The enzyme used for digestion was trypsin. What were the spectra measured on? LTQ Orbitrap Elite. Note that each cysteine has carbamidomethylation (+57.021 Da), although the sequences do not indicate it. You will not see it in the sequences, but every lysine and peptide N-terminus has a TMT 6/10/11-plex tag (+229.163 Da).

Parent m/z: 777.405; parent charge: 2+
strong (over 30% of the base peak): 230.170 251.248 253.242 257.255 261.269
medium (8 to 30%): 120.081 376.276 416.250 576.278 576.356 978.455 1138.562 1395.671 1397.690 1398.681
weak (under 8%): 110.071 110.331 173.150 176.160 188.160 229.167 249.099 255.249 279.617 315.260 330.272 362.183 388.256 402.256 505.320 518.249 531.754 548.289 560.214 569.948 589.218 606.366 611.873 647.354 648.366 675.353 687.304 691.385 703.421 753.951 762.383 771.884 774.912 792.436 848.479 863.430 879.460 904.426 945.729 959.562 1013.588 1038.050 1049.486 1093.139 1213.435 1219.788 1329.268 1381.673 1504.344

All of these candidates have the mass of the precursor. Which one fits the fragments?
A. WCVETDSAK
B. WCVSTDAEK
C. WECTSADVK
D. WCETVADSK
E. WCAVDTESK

B.

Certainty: 99%
Fragment assignments: cleaved tag at 230.170, y1 at 376.276, a1 at 388.256, b1 at 416.250, y2 at 505.320, a2 at 548.289, b2 at 576.278, y3 at 576.356, a3 at 647.354, b3 at 675.353, y4 at 691.385, b4 at 762.383, y5 at 792.436, b5 at 863.430, y6 at 879.460, b6 at 978.455, b7 at 1049.486, y8 at 1138.562